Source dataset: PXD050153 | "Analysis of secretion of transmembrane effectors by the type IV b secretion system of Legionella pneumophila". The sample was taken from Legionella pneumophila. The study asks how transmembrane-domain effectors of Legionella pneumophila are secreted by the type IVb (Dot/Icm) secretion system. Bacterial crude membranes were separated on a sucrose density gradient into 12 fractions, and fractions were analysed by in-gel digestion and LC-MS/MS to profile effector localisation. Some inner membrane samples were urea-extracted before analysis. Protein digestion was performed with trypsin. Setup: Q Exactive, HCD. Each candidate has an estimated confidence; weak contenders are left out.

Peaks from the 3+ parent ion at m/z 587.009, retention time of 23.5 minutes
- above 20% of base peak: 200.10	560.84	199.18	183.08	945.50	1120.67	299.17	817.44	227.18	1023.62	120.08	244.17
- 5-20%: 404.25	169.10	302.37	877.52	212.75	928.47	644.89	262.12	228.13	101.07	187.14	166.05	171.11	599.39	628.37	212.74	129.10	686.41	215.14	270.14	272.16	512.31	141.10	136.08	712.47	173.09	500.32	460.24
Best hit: AQVATPAPPDVIVQKPK
Reliability: confident, 99%
Elemental formula: C80H135N21O23
Matched intensity: 60%
Protein's organism: Legionella pneumophila
Precursor neutral mass: 1758.005 Da
Matched peaks: imm. Q = 101.07; y_1-H2O = 129.10; internal PA-CO = 141.10; internal PA = 169.10; internal VA = 171.11; internal AT = 173.09; b_2-NH3 = 183.08; b_2 = 200.10; internal QV = 228.13; y_2 = 244.17; internal ATP = 270.14; internal VAT = 272.16; b_3 = 299.17; y_4 = 500.32; y_9²⁺ = 512.31; y_10²⁺ = 560.84; y_5 = 599.39; y_12²⁺ = 644.89; y_13-H2O²⁺ = 686.41; y_6 = 712.47; y_9 = 1023.62; y_10 = 1120.67